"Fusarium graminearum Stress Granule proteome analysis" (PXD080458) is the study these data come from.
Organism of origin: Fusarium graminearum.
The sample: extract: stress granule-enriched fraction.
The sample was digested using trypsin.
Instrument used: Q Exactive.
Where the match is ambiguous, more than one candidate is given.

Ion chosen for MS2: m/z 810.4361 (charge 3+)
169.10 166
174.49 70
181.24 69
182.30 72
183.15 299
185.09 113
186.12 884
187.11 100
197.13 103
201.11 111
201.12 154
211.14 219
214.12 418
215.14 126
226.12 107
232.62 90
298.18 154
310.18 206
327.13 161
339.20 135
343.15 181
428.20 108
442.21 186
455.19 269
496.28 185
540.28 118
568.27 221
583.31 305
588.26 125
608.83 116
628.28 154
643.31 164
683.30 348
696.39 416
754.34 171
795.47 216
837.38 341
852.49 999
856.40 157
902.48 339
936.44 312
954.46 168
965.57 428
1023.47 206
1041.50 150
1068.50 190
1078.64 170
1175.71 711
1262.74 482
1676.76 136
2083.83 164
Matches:
- NVPDNQLDATVSPLLGVISSVYK [very strong]
Monoisotopic mass: 2428.2850 Da; Precursor mass error: +0.6 ppm; Intensity explained: 66%; From protein: Guanine nucleotide exchange factor synembryn (FUG_LOCUS289741, A0A4U9ER28); Protein positions: 337-359; Taxon: Gibberella zeae; Measured neutral mass: 2428.286 Da; Residues whose order the peaks leave open: N1-V2, P3-T10, S20-V21, Y22-K23
Peak labels: 169.10 -> int(VS-H2O), 183.15 -> int(PL-CO), 185.09 -> int(SP), 186.12 -> a2+, 187.11 -> int(VS), 197.13 -> int(VP), 201.12 -> int(TV), 211.14 -> int(PL), 214.12 -> b2+, 298.18 -> int(SPL), 310.18 -> y2+, 327.13 -> int(PDN), 455.19 -> int(PDNQ), 496.28 -> y4+, 568.27 -> int(PDNQL), 583.31 -> y5+, 683.30 -> int(PDNQLD), 696.39 -> y6+, 795.47 -> y7+, 852.49 -> y8+, 965.57 -> y9+, 1068.50 -> b10+, 1078.64 -> y10+, 1175.71 -> y11+, 1262.74 -> y12+